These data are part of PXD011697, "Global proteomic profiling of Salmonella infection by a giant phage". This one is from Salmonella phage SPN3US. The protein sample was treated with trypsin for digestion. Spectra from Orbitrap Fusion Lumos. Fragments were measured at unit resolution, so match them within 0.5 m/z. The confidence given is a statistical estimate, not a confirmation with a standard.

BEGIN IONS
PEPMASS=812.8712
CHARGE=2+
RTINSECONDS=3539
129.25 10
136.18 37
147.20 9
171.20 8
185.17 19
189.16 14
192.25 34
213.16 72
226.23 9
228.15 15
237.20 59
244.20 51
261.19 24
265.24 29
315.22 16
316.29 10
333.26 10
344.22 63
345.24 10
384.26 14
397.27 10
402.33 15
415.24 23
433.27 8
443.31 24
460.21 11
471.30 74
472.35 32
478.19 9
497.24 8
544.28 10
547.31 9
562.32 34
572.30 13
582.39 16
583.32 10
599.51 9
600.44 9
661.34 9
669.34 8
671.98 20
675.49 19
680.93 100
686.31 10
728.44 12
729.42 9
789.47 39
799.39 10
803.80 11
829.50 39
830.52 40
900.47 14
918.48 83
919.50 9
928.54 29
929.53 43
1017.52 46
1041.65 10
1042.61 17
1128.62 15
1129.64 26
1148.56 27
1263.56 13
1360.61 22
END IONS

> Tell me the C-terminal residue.
Lysine, written K.

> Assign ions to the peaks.
| m/z | ion |
|---|---|
| 147.20 | y1 |
| 226.23 | y2-H2O |
| 237.20 | a2 |
| 244.20 | y2 |
| 265.24 | b2 |
| 344.22 | b3-H2O |
| 345.24 | y3 |
| 384.26 | y4-H2O |
| 402.33 | y4 |
| 460.21 | b4-NH3 or y8(2+) |
| 544.28 | y5-H2O |
| 562.32 | y5 |
| 671.98 | y12-H2O(2+) |
| 675.49 | y6 |
| 680.93 | y12(2+) |
| 789.47 | y7 |
| 803.80 | precursor-H2O(2+) |
| 900.47 | y8-H2O |
| 918.48 | y8 |
| 919.50 | y8 iso1 |
| 1017.52 | y9 |
| 1148.56 | y10 |
| 1263.56 | y11 |
| 1360.61 | y12 |

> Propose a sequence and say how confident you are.
- YTPDMVENIC[Carbamidomethyl]GTPK: 0.99

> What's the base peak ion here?
What appears at m/z 680.93 is y12(2+), namely the last 12 residues (PDMVENICGTPK), charge 2+.